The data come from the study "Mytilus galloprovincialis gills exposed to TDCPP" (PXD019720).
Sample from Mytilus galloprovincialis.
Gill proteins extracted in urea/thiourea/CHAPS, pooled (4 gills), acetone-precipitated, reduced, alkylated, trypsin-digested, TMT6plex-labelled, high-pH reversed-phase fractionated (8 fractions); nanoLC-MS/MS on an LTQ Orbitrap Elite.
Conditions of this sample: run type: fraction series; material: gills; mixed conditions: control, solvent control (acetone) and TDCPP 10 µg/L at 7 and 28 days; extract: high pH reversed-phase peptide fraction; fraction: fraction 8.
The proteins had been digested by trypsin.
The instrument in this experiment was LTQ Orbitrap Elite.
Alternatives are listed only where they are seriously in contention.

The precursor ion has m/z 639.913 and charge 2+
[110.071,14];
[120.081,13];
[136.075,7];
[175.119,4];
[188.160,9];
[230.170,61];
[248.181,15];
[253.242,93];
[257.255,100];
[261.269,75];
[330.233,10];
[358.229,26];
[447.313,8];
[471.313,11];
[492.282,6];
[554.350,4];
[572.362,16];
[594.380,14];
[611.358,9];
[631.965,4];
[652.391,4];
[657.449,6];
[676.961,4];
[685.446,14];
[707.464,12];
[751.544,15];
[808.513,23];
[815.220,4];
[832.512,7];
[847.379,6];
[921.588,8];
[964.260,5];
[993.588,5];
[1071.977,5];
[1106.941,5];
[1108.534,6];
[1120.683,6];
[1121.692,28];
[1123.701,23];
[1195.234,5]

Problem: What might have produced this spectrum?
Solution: [+229.1629]-QITLFAK[+229.1629]
ID confidence: 99%

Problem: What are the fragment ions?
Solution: y2 (447.313), y3 (594.380), y4 (707.464), y5 (808.513), y6 (921.588), b1 (358.229), b2 (471.313), b3 (572.362), b4 (685.446), b5 (832.512), b3-H2O (554.350), a1 (330.233), a4 (657.449), immonium F (120.081), cleaved tag (230.170)